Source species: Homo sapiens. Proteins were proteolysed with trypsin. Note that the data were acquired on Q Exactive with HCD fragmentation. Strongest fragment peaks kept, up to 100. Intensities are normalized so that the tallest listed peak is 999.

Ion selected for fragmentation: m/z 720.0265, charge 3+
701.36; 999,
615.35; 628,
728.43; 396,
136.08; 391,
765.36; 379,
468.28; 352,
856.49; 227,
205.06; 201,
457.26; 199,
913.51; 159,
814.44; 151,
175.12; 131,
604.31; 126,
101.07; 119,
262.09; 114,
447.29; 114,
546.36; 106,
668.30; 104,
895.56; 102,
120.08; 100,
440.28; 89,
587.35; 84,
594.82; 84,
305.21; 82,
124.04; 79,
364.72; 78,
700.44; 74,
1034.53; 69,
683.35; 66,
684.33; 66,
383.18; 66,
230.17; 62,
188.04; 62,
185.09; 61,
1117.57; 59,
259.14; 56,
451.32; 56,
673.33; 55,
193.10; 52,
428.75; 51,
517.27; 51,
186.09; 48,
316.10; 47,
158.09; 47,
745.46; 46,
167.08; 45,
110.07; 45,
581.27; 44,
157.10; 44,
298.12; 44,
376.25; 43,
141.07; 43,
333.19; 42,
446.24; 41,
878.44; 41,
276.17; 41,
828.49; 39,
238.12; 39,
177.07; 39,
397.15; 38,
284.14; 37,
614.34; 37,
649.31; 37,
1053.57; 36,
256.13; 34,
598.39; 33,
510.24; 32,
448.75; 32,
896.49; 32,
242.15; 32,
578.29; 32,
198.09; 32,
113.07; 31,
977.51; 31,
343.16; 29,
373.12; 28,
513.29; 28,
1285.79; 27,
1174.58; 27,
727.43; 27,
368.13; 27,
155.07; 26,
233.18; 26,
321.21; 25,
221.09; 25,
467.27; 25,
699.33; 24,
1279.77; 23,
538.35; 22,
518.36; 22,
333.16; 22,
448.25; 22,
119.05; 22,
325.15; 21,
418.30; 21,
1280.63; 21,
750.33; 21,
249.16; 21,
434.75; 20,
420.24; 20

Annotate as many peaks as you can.
175.12 = y1, 276.17 = y2, 510.24 = y4, 581.27 = y5, 668.30 = y6, 765.36 = y7, 383.18 = y7++, 878.44 = y8, 468.28 = b1, 615.35 = b2, 728.43 = b3, 856.49 = b4, 913.51 = b5, 1117.57 = b7, 1280.63 = b8, 158.09 = y1-NH3, 259.14 = y2-NH3, 446.24 = y4-CH4SO, 517.27 = y5-CH4SO, 604.31 = y6-CH4SO, 701.36 = y7-CH4SO, 814.44 = y8-CH4SO, 977.51 = y9-CH4SO, 1034.53 = y10-CH4SO, 896.49 = b5-NH3, 1053.57 = b7-CH4SO, 440.28 = a1, 587.35 = a2, 700.44 = a3, 828.49 = a4, 157.10 = PS-CO internal, 167.08 = PS-H2O internal, 177.07 = GM[Oxidation]-CO internal, 185.09 = PS internal, 186.09 = QG internal, 193.10 = GY-CO internal, 205.06 = GM[Oxidation] internal, 221.09 = GY internal, 238.12 = PSA-H2O internal, 242.15 = LQ internal, 256.13 = PSA internal, 262.09 = GM[Oxidation]G internal, 343.16 = PSAS internal, 368.13 = M[Oxidation]GY internal, 101.07 = Imm-Q, 120.08 = Imm-F, 136.08 = Imm-Y, 305.21 = intact tag

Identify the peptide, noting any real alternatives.
- [TMTpro]-YFLQGM[Oxidation]GYIPSASM[Oxidation]TR 0.99

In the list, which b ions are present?
b1, b2, b3, b4, b5, b7 and b8.

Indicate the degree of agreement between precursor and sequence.
Taking 720.0259 as the calculated m/z, the error equals +0.8 ppm.

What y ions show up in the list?
y1, y2, y4, y5, y6, y7 and y8.